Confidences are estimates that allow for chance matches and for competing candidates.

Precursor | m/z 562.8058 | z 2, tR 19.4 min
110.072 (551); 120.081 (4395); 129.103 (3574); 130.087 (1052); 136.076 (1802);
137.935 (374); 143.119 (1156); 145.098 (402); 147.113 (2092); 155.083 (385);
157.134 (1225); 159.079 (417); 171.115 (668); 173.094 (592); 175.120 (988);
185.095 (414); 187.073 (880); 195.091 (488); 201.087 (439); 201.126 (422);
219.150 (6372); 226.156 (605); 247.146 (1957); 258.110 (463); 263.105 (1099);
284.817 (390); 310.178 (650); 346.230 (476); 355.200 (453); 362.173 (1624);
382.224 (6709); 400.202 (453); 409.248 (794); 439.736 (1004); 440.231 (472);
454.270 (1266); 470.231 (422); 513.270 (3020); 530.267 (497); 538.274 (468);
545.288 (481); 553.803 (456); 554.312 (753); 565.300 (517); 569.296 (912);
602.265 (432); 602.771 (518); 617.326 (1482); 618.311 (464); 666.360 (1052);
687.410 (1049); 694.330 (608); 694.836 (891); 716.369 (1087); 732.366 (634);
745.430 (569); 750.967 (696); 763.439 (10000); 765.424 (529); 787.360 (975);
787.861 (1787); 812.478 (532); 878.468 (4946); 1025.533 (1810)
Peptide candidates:
1) VFDPKEVYK | 0.99
Modifications: none; Elemental formula: C54H81N11O15; Matched intensity: 68%; Protein match: Phosphoribosyl-AMP cyclohydrolase (hisI, A0A4P6HG97); Position in protein: 116-124; Precursor neutral mass: 1123.597 Da
Explained peaks: 120.08 (imm. F) | 129.10 (y1-H2O) | 130.09 (y1-NH3) | 136.08 (imm. Y) | 147.11 (y1) | 219.15 (a2) | 226.16 (int. PK) | 247.15 (b2) | 263.11 (int. FD) | 310.18 (y2) | 355.20 (int. PKE) | 362.17 (b3) | 382.22 (y6 2+) | 409.25 (y3) | 439.74 (y7 2+) | 454.27 (int. PKEV) | 513.27 (y8 2+) | 553.80 (parent-H2O 2+) | 716.37 (b6) | 745.43 (y6-H2O) | 763.44 (y6) | 878.47 (y7) | 1025.53 (y8)

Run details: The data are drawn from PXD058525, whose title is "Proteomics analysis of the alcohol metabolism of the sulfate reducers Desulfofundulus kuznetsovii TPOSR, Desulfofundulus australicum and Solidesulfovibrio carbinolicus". Sample conditions: material: cells; genotype: wild type; treatment: electron donor: methanol; dose: 20 mM; medium: sulfate basal medium with cobalt and vitamin B12; time: mid-exponential phase. The protease here was trypsin. Acquisition details: instrument Orbitrap Exploris 480, fragmentation HCD.